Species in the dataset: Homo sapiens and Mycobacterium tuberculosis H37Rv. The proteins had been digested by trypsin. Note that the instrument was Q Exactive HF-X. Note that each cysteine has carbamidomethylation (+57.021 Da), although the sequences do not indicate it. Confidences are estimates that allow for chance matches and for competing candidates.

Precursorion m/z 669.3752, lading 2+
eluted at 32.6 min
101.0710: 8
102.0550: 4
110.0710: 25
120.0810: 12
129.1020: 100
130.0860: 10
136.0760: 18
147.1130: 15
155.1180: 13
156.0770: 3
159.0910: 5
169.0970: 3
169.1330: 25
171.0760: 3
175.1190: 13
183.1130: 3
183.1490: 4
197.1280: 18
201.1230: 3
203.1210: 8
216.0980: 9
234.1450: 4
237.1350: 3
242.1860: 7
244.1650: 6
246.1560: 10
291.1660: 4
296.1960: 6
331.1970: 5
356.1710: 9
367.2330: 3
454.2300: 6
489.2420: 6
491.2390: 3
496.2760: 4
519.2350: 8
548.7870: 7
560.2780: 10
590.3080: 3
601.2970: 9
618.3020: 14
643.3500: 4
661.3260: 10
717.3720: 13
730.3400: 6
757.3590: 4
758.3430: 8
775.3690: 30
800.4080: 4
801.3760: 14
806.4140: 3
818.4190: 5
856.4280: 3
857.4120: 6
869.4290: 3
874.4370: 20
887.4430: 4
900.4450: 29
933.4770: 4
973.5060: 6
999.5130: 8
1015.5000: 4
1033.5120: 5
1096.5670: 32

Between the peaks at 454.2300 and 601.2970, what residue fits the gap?
Gap of 147.0670 observed, consistent with residue mass 147.0684 for phenylalanine (F).

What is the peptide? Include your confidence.
LKPVVAEFYGSK (confidence 99%)

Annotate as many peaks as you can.
147.11 (y1), 234.15 (y2), 291.17 (y3), 454.23 (y4), 601.30 (y5), 730.34 (y6), 801.38 (y7), 900.45 (y8), 999.51 (y9), 1096.57 (y10), 548.79 (y10(2+)), 242.19 (b2), 129.10 (y1-H2O), 130.09 (y1-NH3), 296.20 (b6-NH3(2+)), 367.23 (internal-PVVA), 496.28 (internal-PVVAE), 102.06 (Imm-E), 120.08 (Imm-F), 136.08 (Imm-Y)

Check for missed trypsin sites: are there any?
Zero.

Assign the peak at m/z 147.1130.
m/z 147.1130 is due to y1, that is, the last residue (K), charge 1+.